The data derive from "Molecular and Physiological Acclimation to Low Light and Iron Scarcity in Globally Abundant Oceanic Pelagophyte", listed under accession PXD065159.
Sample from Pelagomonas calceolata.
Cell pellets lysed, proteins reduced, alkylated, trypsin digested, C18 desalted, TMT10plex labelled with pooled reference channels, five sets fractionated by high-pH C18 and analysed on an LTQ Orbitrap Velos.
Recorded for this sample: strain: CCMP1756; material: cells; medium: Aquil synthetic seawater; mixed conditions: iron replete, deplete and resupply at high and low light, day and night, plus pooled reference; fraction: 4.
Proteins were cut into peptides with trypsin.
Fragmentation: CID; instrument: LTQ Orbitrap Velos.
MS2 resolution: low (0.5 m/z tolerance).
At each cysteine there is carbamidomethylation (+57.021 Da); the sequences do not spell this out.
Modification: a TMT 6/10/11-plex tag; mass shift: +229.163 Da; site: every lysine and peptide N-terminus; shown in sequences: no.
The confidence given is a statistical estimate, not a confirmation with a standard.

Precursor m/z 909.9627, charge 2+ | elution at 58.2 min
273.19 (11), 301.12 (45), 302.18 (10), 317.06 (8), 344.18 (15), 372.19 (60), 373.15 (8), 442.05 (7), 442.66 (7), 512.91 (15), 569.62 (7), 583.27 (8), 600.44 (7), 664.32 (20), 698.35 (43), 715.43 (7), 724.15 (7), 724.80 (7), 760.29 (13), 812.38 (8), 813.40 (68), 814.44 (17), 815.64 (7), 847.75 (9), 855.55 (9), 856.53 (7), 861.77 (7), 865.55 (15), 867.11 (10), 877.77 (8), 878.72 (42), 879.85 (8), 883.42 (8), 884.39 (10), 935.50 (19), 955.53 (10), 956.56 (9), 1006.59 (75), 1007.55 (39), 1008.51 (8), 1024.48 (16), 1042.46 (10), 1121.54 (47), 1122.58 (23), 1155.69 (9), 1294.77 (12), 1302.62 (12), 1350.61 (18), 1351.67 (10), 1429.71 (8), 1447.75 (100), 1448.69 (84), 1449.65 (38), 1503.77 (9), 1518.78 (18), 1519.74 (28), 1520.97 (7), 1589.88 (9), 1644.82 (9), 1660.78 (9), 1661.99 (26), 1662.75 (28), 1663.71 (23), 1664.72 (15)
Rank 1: AAPGGDDAASLFAEAAR
Estimated confidence: 99%
Modifications: only the fixed ones | Calculated monoisotopic mass: 1817.9111 Da | Matched intensity: 67% | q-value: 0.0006 | Precursor neutral mass: 1817.911 Da | Order taken from the database: A13-E14
Fragment assignments:
m/z 273.19: a(1)+
m/z 301.12: b(1)+
m/z 317.06: y(3)+
m/z 344.18: a(2)+
m/z 372.19: b(2)+
m/z 373.15: b(2)+ 13C
m/z 583.27: b(5)+
m/z 664.32: y(6)+
m/z 698.35: b(6)+
m/z 715.43: y(15)-H2O++
m/z 724.80: y(15)++
m/z 760.29: y(7)-NH3+ or y(16)++
m/z 813.40: b(7)+
m/z 814.44: b(7)+ 13C
m/z 884.39: b(8)+
m/z 935.50: y(9)+
m/z 955.53: b(9)+
m/z 1006.59: y(10)+
m/z 1007.55: y(10)+ 13C
m/z 1024.48: b(10)-H2O+
m/z 1042.46: b(10)+
m/z 1121.54: y(11)+
m/z 1122.58: y(11)+ 13C
m/z 1155.69: b(11)+
m/z 1302.62: b(12)+
m/z 1350.61: y(14)+
m/z 1351.67: y(14)+ 13C
m/z 1429.71: y(15)-H2O+
m/z 1447.75: y(15)+
m/z 1448.69: y(15)+ 13C
m/z 1518.78: y(16)+
m/z 1644.82: b(16)+